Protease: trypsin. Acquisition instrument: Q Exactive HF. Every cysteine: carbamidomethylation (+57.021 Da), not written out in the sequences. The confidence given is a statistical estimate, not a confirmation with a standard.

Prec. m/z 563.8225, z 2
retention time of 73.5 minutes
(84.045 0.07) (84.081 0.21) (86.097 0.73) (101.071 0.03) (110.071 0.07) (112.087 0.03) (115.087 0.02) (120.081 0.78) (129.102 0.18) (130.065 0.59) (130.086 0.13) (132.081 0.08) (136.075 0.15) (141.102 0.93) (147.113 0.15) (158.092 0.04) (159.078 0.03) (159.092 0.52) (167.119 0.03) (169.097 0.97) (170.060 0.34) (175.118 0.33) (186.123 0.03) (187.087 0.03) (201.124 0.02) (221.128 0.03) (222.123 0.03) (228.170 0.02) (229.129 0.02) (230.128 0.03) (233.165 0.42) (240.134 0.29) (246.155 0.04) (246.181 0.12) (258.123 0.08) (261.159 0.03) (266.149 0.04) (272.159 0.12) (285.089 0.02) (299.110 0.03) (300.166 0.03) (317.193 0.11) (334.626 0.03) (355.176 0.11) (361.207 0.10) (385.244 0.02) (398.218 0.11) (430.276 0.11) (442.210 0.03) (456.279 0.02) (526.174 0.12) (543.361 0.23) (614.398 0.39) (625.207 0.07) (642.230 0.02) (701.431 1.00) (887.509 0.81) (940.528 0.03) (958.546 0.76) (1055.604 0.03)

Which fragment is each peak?
m/z 86.097: Imm-L/I
m/z 112.087: Imm-R-NH3
m/z 141.102: a2
m/z 158.092: y1-NH3
m/z 159.078: internal SA
m/z 159.092: Imm-W
m/z 169.097: b2
m/z 175.118: y1
m/z 222.123: b3-H2O
m/z 229.129: y2-NH3
m/z 230.128: internal AW-CO
m/z 240.134: b3
m/z 246.155: y2
m/z 258.123: internal AW
m/z 272.159: internal SAL
m/z 300.166: y3-NH3
m/z 317.193: y3
m/z 355.176: internal PAW
m/z 385.244: internal SALI
m/z 430.276: y4
m/z 442.210: internal PAWS
m/z 543.361: y5
m/z 614.398: y6
m/z 701.431: y7
m/z 887.509: y8
m/z 940.528: y9-H2O
m/z 958.546: y9
m/z 1055.604: y10

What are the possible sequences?
APAWSALIAAR
How sure: 99%

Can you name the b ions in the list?
b2 and b3.

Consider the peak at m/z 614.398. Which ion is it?
It is y6 at m/z 614.398: the last 6 residues (ALIAAR), charge 1+.

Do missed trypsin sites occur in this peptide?
There are none.

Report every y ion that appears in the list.
y1, y2, y3, y4, y5, y6, y7, y8, y9 and y10.